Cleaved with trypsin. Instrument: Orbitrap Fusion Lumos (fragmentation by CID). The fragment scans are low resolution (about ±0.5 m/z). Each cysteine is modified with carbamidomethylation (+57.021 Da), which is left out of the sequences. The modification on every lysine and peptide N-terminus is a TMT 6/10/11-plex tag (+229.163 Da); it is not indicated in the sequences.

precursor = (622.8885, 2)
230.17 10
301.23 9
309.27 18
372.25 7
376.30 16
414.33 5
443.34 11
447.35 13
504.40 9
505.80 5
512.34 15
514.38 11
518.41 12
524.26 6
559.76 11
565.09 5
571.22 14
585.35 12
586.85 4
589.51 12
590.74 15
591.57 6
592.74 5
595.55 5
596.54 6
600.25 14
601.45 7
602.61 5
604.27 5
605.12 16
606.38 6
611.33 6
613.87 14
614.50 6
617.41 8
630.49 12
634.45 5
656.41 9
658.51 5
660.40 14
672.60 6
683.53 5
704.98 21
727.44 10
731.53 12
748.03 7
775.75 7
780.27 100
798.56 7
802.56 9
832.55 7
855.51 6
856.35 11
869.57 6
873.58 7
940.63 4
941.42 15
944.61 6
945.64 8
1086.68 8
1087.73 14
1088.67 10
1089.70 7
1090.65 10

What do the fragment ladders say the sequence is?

The precursor at m/z 622.8885 with charge 2+ has a neutral mass of 1243.762 Da.

y series, read from the C-terminus, beginning at water plus a proton (19.018):
y1 376.30: +357.28 = K(+229.16)
y2 447.35: +71.05 = A
y3 518.41: +71.06 = A
y4 589.51: +71.10 = A
y5 660.40: +70.89 = A
y6 731.53: +71.13 = A
y7 802.56: +71.03 = A
y8 873.58: +71.02 = A
y9 944.61: +71.03 = A
Gap from the last y ion to MH+: 300.16 = A with the terminal +229.16

The b ladder begins at 1.007 (a proton) and is read from the N-terminus:
b1 301.23: +300.22 = A with the terminal +229.16
b2 372.25: +71.02 = A
b3 443.34: +71.09 = A
b4 514.38: +71.04 = A
b5 585.35: +70.97 = A
b6 656.41: +71.06 = A
b7 727.44: +71.03 = A
b8 798.56: +71.12 = A
b9 869.57: +71.01 = A
Going from the last b ion to the whole peptide (MH+ minus water): 357.19 = K(+229.16)

The matched sequence, AAAAAAAAAK, has a theoretical mass of 1243.765 Da.

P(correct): 0.99
Fragment ions: y1 = 376.30 | y5 = 660.40 | precursor-H2O++ = 613.87 | y2 = 447.35 | b5 = 585.35 | y4 = 589.51 | y6 = 731.53 | y3 = 518.41 | b3 = 443.34 | b4 = 514.38 | b7 = 727.44 | b1 = 301.23 | b6 = 656.41 | y7 = 802.56 | b8 = 798.56 | y8 = 873.58 | b2 = 372.25 | y9 = 944.61 | b9 = 869.57